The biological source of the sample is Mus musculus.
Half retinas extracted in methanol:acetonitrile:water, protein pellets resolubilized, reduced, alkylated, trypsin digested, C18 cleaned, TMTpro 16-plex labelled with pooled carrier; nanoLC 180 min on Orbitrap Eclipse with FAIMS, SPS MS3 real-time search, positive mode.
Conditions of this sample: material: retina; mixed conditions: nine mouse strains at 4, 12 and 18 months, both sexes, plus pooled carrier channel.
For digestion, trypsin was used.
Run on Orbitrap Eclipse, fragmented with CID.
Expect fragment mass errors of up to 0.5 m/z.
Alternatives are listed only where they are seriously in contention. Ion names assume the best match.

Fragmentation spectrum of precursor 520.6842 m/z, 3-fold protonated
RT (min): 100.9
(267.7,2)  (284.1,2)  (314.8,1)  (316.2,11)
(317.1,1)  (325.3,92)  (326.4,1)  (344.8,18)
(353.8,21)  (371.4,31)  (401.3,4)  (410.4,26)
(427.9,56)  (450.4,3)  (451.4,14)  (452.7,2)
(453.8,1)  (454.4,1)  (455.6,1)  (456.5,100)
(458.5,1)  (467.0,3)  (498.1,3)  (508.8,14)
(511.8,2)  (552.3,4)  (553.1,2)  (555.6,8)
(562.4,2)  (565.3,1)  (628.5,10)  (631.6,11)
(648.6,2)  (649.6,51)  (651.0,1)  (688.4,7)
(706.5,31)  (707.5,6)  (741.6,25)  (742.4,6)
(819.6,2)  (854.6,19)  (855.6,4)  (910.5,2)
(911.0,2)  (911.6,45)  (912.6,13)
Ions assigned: y1+ +K[+304.2071] (451.4), y2+ +T (552.3), y3+ +P (649.6), y3++ (325.3), y4+ +G (706.5), y4++ (353.8), y5+ +L (819.6), y5++ (410.4), y6++ +I (467.0), b3+ +[+304.2071]-PII (628.5), b4+ +I (741.6), b4++ (371.4), b5+ +L (854.6), b5++ (427.9), b6+ +G (911.6), b6++ (456.5), b8++ +PT (555.6), y4-H2O+ (688.4), y4-H2O++ (344.8), y5-H2O++ (401.3), y4+ M+1 (707.5), b4+ M+1 (742.4), b5+ M+1 (855.6), b6+ M+1 (912.6)
Matches:
1) [+304.2071]-PIIILGPTK[+304.2071]: very strong
Molecular formula: C62[13C]14H132N12[15N]4O17
Calculated mass: 1559.0307 Da
Error: +0.0 ppm
Intensity explained: 90%
Backbone bonds with an ion: 6 of 8
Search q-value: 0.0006
Protein match: Disks large homolog 4 (Dlg4, Q62108)
Precursor neutral mass: 1559.031 Da